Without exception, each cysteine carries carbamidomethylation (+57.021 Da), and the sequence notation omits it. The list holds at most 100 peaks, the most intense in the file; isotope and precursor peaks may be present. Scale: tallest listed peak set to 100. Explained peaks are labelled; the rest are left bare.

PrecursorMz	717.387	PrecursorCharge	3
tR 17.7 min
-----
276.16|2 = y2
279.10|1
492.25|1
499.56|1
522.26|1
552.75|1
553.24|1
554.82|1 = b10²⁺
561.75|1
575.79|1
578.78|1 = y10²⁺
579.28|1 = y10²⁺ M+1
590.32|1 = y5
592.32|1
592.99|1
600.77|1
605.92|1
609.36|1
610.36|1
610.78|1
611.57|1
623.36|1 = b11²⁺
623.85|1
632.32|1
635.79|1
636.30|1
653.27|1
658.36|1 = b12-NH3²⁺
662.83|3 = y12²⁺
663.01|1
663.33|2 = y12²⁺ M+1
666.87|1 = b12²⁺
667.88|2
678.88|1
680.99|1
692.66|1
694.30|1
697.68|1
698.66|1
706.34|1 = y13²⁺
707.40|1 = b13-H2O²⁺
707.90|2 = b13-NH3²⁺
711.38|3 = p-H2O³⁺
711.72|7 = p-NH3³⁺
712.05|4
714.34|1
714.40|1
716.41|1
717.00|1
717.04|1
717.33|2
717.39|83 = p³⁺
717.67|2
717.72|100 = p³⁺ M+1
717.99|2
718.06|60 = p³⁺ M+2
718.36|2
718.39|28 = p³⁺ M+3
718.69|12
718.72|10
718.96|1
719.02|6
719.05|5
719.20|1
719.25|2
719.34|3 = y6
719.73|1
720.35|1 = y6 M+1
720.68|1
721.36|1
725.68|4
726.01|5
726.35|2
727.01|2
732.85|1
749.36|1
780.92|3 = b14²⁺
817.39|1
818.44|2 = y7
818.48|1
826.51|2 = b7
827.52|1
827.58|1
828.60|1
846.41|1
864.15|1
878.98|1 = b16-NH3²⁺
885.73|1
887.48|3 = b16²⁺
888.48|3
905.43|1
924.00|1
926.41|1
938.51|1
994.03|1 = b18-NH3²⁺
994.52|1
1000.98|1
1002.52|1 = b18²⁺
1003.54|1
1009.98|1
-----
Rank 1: RKVEILSPANHSVEVNTEK
Match confidence: 0.99
Formula: C92H156N28O31
Theoretical neutral mass: 2149.1491 Da
Explained intensity: 74%
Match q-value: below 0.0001
Neutral mass: 2149.139 Da
Order not fixed by the main ion series: R1-L6, P8-A9, V15-N16

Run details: Source species: Flavobacterium sp. F52. Recorded for this sample: strain: DSM2064 (UW101); material: whole cells; medium: minimal A medium with xyloglucan. The proteins had been digested by trypsin. These spectra were measured on Orbitrap Fusion.